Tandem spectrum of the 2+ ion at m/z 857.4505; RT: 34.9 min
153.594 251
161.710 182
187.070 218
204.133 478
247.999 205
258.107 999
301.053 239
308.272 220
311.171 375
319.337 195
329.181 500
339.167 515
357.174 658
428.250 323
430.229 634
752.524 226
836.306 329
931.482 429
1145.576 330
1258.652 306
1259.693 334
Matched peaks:
b2: 187.070
y2: 204.133
b3: 258.107
a4: 329.181
b4-18: 339.167
b4: 357.174
y4: 430.229
y9: 931.482
y11: 1145.576
y12: 1258.652
Possible peptides:
#1 EGAVVIDVGTNKTPEGK 0.99
Mods: none
Theoretical neutral mass: 1712.8945 Da
Precursor mass error: -4.7 ppm
Share of listed intensity explained: 64%
Bond coverage: 8 of 16
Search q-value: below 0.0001
Protein match: Bifunctional protein FolD (folD, A0A0K2G8C4)
Precursor neutral mass: 1712.886 Da

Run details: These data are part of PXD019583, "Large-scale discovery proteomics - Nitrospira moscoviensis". Taxonomy: Nitrospira moscoviensis. Recorded for this sample: run type: fraction series; strain: M-1; genome: NZ_CP011801.1; material: cells; medium: NOB mineral salts medium with nitrite; setting: membrane bioreactor, steady state; extract: soluble protein fraction, high pH reversed-phase fractionated; fraction: high pH fraction 8. The proteins underwent trypsin digestion. The instrument was Q Exactive.